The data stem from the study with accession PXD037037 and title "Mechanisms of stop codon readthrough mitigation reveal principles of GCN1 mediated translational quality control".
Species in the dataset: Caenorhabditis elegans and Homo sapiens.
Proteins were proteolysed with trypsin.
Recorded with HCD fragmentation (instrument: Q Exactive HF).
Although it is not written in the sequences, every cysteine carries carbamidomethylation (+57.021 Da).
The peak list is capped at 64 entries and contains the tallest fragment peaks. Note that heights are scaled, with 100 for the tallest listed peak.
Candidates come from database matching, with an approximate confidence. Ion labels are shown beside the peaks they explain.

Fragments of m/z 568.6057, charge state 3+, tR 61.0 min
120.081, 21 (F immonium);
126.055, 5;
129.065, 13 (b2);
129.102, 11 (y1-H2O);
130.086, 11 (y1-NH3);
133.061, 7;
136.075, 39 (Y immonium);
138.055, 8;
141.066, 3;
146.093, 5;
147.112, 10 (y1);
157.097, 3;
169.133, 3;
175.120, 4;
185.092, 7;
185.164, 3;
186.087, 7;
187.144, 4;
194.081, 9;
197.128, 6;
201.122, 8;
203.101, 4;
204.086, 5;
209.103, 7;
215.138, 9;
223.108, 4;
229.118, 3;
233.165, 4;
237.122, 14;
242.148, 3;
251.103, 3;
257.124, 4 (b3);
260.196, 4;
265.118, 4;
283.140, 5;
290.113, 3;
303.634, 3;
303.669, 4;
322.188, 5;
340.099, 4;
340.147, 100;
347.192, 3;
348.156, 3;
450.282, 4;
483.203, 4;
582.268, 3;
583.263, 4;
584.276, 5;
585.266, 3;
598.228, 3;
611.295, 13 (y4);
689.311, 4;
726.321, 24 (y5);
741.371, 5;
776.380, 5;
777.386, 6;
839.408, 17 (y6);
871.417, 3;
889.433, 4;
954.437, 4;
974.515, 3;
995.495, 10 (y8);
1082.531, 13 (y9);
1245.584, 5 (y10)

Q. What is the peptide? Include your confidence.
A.
- AGQTTYSGVIDCFR[+0.9840]K (prob. 0.90)

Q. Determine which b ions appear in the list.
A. b2 and b3.

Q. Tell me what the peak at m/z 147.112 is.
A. At m/z 147.112: y1, corresponding to the last residue (K), charge 1+.

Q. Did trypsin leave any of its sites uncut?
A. No missed cleavages.